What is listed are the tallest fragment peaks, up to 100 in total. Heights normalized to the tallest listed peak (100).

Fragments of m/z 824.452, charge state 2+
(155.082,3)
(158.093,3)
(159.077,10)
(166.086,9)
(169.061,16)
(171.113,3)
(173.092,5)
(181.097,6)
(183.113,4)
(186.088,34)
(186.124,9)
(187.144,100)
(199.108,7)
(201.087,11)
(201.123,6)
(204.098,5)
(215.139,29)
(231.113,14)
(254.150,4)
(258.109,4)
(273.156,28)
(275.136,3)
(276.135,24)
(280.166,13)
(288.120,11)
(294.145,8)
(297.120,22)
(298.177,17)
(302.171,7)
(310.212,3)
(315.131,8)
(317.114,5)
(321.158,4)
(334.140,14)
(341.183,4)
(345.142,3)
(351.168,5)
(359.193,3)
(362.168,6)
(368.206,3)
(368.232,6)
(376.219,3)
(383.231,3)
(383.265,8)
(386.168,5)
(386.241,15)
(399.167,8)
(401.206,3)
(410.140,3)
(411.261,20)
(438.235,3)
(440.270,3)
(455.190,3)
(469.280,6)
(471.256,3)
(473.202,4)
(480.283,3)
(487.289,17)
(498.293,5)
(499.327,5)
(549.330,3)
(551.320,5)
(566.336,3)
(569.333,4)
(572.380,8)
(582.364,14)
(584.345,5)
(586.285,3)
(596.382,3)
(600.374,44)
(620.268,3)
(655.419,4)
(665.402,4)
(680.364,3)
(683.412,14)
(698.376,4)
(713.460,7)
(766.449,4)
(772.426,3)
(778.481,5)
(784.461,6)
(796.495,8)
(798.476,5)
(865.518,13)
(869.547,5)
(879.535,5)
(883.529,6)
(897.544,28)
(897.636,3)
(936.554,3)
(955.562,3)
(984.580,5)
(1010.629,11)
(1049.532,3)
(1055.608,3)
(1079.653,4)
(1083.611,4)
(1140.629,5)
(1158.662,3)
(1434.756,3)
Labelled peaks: 166.086 [y1], 294.145 [y2], 351.168 [y3], 215.139 [b2], 302.171 [b3], 359.193 [b4], 487.289 [b5], 600.374 [b6], 798.476 [b8], 897.544 [b9], 1010.629 [b10], 549.330 [b11^2], 276.135 [y2-H2O], 334.140 [y3-NH3], 620.268 [y6-H2O], 341.183 [b4-H2O], 469.280 [b5-H2O], 582.364 [b6-H2O], 879.535 [b9-H2O], 440.270 [b9-H2O^2], 1079.653 [b11-H2O], 187.144 [a2], 572.380 [a6], 869.547 [a9], 258.109 [internal AEG], 273.156 [internal SGK], 280.166 [internal PTV-H2O], 288.120 [internal SAE], 297.120 [internal EGQ-H2O], 298.177 [internal PTV], 315.131 [internal EGQ], 345.142 [internal SAEG], 386.168 [internal AEGQ], 386.241 [internal ISGK], 401.206 [internal ISAE], 411.261 [internal IPTV], 498.293 [internal PTVIS], 569.333 [internal PTVISA]
Sequence: TISGKIPTVISAEGQF
Est. probability: 0.99
Modified residues: none
Formula: C74H122N18O24
Explained intensity: 60%
Source protein: Vitellogenin-2 (vit-2, P05690)
Protein's organism: Caenorhabditis elegans
Measured neutral mass: 1646.889 Da
Order taken from the database: T1-I2, P7-T8, A12-E13

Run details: In terms of species, the sample is from Caenorhabditis elegans. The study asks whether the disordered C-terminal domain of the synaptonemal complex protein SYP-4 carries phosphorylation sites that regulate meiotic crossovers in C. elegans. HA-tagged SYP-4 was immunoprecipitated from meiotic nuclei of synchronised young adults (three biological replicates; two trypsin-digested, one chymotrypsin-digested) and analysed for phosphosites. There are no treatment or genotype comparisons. Sample conditions: strain: syp-4::ha(ie29); gfp::cosa-1(meIs8); genotype: HA-tagged SYP-4, GFP-tagged COSA-1; material: meiotic nuclei from germline; time: young adult (48 hours after L1); medium: peptone-enriched nematode growth medium with E. coli OP50; treatment: bait: anti-HA antibody (SYP-4::HA); extract: anti-HA immunoprecipitation, in-gel digestion. The proteins had been digested by chymotrypsin.